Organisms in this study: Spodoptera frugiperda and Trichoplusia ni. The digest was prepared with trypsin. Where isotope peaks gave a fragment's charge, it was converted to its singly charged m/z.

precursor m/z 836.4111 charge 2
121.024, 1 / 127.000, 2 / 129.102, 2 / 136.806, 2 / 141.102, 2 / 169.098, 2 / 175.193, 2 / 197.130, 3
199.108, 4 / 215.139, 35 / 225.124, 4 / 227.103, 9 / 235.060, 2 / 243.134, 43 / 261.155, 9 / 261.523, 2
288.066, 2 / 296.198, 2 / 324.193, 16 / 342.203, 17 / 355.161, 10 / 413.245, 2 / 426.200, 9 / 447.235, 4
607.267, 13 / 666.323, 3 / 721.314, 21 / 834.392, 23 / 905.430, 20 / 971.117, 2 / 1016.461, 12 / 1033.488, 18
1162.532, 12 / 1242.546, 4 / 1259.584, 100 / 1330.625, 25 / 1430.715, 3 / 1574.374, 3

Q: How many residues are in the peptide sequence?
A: Number of residues: 15.

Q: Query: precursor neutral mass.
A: 1670.808 Da, calculated as (m/z − 1.00728) × 2.

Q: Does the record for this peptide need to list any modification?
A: Yes, as follows: carbamidomethylation on C11.

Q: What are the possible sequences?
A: EIVAPEQALNC(+57.02)WGGK
Chance of being right: 0.99
Also possible: n/a

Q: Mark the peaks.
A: 261.155 y3, 447.235 y4, 607.267 y5, 721.314 y6, 834.392 y7, 905.430 y8, 1033.488 y9, 1162.532 y10, 1259.584 y11, 1330.625 y12, 243.134 b2, 342.203 b3, 129.102 y1-H2O, 1016.461 y9-NH3, 225.124 b2-H2O, 324.193 b3-H2O, 215.139 a2, 141.102 AP-CO internal, 169.098 AP internal, 199.108 PE-CO internal, 227.103 PE internal, 355.161 PEQ internal, 426.200 APEQ internal

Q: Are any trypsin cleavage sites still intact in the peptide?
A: No, none.

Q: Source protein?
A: Motile sperm domain-containing protein 2-like (LOC113508904, A0A7E5X5J5, Trichoplusia ni), residues 209 to 223.

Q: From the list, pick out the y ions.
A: y3, y4, y5, y6, y7, y8, y9, y10, y11 and y12.

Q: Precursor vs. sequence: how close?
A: Error in ppm: -0.6 (calculated m/z 836.4116).